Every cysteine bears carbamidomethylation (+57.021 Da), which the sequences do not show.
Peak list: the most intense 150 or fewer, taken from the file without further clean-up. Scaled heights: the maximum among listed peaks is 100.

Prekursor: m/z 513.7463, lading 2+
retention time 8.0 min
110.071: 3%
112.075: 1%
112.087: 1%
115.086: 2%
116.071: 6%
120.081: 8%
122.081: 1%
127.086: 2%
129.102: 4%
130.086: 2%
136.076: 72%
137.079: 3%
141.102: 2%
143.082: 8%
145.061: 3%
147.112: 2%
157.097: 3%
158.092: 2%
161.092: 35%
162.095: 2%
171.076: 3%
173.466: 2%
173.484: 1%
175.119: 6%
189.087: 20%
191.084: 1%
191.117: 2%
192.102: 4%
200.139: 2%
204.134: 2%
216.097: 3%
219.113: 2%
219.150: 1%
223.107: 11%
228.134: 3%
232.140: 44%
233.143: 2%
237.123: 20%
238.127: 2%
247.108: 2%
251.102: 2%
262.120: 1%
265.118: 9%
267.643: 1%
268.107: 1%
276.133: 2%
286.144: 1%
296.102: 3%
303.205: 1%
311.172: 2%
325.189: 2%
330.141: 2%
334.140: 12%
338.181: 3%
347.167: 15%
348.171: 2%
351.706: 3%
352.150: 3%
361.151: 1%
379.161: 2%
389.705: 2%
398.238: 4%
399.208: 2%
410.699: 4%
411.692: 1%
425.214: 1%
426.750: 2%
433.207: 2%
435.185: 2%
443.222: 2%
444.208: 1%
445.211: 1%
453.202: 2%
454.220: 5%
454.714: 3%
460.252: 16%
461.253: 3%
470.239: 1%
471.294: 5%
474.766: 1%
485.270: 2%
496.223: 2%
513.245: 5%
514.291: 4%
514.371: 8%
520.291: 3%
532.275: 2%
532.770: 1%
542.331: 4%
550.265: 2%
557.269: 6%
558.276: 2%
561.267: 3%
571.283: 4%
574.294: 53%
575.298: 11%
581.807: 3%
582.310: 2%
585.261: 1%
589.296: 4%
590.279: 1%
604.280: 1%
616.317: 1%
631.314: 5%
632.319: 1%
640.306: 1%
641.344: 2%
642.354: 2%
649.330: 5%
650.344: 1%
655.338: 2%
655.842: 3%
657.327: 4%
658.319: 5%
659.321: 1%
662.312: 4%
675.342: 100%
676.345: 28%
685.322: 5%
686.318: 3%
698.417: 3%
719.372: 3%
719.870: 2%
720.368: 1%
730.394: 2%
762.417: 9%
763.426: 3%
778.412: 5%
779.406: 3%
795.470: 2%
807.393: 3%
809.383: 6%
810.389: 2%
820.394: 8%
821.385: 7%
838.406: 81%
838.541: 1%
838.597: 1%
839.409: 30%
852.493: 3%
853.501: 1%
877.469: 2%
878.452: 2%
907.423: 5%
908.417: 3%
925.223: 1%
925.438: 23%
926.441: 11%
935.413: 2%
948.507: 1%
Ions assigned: 175.119: y1 +R | 232.140: y2 +G | 347.167: y3 +D | 460.252: y4 +L | 574.294: y5 +N | 675.342: y6 +T | 838.406: y7 +Y | 925.438: y8 +S | 189.087: b2 +TS | 352.150: b3 +Y | 453.202: b4 +T | 158.092: y1-NH3 | 330.141: y3-NH3 | 443.222: y4-NH3 | 557.269: y5-NH3 | 657.327: y6-H2O | 658.319: y6-NH3 | 820.394: y7-H2O | 821.385: y7-NH3 | 410.699: y7-H2O^2+ | 907.423: y8-H2O | 454.220: y8-H2O^2+ | 454.714: y8-NH3^2+ | 171.076: b2-H2O | 334.140: b3-H2O | 435.185: b4-H2O | 662.312: b6-H2O | 161.092: a2 | 200.139: int. NL-CO | 216.097: int. TN | 223.107: int. SY-CO | 228.134: int. NL | 237.123: int. YT-CO | 247.108: int. YT-H2O | 251.102: int. SY | 265.118: int. YT | 361.151: int. YTN-H2O | 379.161: int. YTN | 444.208: int. TNLD | 112.087: imm R-NH3 | 136.076: imm Y | 137.079: imm Y 13C | 162.095: a2 13C | 233.143: y2 13C | 238.127: int. YT-CO 13C | 348.171: y3 13C | 461.253: y4 13C | 558.276: y5-NH3 13C | 575.298: y5 13C | 659.321: y6-NH3 13C | 676.345: y6 13C | 839.409: y7 13C | 926.441: y8 13C
Sequence: TSYTNLDGR
Posterior probability: 0.99
Molecular formula: C42H67N13O17 | Calculated mass: 1025.4778 Da | Precursor mass error: +0.3 ppm | Backbone bonds with an ion: 8 of 8 | Protein match: 5-hydroxyisourate hydrolase (Urah, Q9CRB3) | Organism: Mus musculus | Precursor neutral mass: 1025.478 Da

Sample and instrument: Source species: Mus musculus. Tissue ground in liquid nitrogen, lysed in 8 M urea with protease inhibitors and sonicated; proteins digested and ubiquitinated peptides enriched for label-free quantitative ubiquitomics on an Orbitrap Fusion. Protease: trypsin. Note that the data were acquired on Orbitrap Fusion with HCD fragmentation.